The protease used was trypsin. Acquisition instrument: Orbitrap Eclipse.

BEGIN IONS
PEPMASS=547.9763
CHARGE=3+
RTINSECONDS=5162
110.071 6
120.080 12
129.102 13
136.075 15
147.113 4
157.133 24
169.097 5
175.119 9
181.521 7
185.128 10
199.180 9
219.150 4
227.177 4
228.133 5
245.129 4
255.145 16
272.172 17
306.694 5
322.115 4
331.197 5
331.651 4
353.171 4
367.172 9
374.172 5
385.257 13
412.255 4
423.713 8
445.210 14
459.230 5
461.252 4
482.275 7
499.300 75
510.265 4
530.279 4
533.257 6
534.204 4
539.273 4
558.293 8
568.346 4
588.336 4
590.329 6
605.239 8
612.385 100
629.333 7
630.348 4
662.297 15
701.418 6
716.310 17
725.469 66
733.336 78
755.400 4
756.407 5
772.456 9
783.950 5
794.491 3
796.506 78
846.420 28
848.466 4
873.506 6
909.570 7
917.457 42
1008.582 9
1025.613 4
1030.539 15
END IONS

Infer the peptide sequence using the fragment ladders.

The neutral mass of the precursor (m/z 547.9763, 3+) is 1640.907 Da.

y series, read from the C-terminus, starting from water plus a proton (19.018):
y1 175.119: +156.101 = R
y2 272.172: +97.053 = P
y3 385.257: +113.085 = L/I
y4 499.300: +114.043 = N
y5 612.385: +113.085 = L/I
y6 725.469: +113.084 = L/I
y7 796.506: +71.037 = A
Subtract the last y ion from the whole peptide (MH+): 845.41 = a gap of unknown composition

Take a proton (1.007) as the start and read the b series from the N-terminus:
b? 533.257: +532.250 = a gap of unknown composition
b? 662.297: +129.040 = E
b? 733.336: +71.039 = A
b? 846.420: +113.084 = L/I
b? 917.457: +71.037 = A
b? 1030.539: +113.082 = L/I

Putting the steps together: [532.250]EALALLNLPR. This is not a full sequence. Mass does not tell L from I, so L stands for either.

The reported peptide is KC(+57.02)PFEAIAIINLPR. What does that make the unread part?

- KC(+57.02)PF: calculated 532.247, observed 532.250
Its calculated mass is 1640.907 Da, and the precursor gives 1640.907.

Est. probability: 99%
Labelled peaks:
612.39 → y5
733.34 → b6
796.51 → y7
499.30 → y4
725.47 → y6
917.46 → b8
846.42 → b7
157.13 → int. AI-CO
272.17 → y2
716.31 → b6-NH3
255.15 → y2-NH3
662.30 → b5
1030.54 → b9
445.21 → int. PFEA
385.26 → y3
120.08 → immonium F
185.13 → int. AI
199.18 → int. II-CO
175.12 → y1
367.17 → b6++
558.29 → int. PFEAI
423.71 → b7++
482.28 → y4-NH3
629.33 → b11++
533.26 → b4
374.17 → int. PFE
228.13 → int. IN
459.23 → b8++
306.69 → y5++
331.65 → b5++
245.13 → int. PF
227.18 → int. II
412.26 → int. AIIN
534.20 → int. C(+57.02)PFE